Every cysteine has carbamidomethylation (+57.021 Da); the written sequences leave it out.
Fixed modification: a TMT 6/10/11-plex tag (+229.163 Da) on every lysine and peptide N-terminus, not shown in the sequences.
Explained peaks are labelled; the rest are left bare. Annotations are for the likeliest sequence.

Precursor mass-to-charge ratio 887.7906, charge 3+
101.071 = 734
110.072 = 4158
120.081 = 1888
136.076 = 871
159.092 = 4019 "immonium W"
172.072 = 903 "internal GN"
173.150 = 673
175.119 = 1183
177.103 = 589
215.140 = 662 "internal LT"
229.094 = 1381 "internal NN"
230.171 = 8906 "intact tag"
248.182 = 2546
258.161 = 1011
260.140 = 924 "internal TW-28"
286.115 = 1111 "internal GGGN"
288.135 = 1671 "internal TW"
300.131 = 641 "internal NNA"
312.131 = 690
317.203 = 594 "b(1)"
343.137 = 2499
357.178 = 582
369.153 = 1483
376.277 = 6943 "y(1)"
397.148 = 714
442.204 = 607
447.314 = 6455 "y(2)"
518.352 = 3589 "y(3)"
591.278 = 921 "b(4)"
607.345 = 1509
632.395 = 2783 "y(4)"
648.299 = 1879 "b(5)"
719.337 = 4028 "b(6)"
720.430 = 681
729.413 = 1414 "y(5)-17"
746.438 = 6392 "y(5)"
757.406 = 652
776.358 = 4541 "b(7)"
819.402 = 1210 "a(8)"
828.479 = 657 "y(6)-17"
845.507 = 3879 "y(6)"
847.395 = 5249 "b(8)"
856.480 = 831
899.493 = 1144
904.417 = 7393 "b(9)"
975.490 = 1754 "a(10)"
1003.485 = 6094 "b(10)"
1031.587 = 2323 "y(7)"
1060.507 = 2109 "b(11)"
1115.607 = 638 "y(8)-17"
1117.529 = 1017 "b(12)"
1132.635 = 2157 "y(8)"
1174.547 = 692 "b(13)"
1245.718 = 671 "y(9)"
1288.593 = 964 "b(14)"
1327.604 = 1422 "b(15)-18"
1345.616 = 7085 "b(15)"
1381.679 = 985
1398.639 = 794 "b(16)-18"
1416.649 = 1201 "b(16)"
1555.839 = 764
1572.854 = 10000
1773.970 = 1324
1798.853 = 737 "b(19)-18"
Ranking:
1. SGGCGAGAGVGGGNGALTWVNNAAK	99%
Modified residues: only the fixed ones
Error: +0.2 ppm
Backbone bonds with an ion: 22 of 24
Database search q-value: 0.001
Species: Homo sapiens
Precursor neutral mass: 2660.350 Da
Order not shown by the fragments: G2-C4

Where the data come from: This one is from Homo sapiens. Conditions of this sample: strain: iPSC line with NKX2-1 GFP and SFTPC tdTomato reporters; material: iPSC-derived alveolar epithelial type 2 cells; genotype: doxycycline-inducible KRAS G12D in AAVS1; extract: whole proteome; tmt mix: doxycycline vs vehicle. The digesting enzyme was trypsin. Instrument of acquisition: Q Exactive HF-X. Where isotope peaks gave a fragment's charge, it was converted to its singly charged m/z.